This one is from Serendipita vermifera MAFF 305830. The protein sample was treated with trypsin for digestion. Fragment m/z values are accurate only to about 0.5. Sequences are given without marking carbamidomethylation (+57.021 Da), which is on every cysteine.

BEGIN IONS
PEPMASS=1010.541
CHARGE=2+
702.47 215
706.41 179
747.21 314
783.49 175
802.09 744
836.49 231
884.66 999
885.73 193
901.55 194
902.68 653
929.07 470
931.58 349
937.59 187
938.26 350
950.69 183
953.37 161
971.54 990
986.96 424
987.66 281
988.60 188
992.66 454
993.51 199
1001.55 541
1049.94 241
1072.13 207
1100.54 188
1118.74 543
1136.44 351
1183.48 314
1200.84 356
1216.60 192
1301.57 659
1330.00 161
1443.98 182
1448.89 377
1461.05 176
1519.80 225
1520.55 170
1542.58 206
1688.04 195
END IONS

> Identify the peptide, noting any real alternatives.
1) VVSNTAFTQTSPNLVQSVK | 99%

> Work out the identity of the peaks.
884.66: y8+, 971.54: y9+, 1200.84: y11+, 1301.57: y12+, 1448.89: y13+, 1519.80: y14+, 1136.44: b11+, 1688.04: b16+, 702.47: b7-NH3+, 1216.60: b12-NH3+, 1001.55: prec-H2O++, 885.73: y8+ M+1

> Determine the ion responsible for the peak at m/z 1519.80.
m/z 1519.80 is labelled y14+, which refers to the last 14 residues (AFTQTSPNLVQSVK), charge 1+.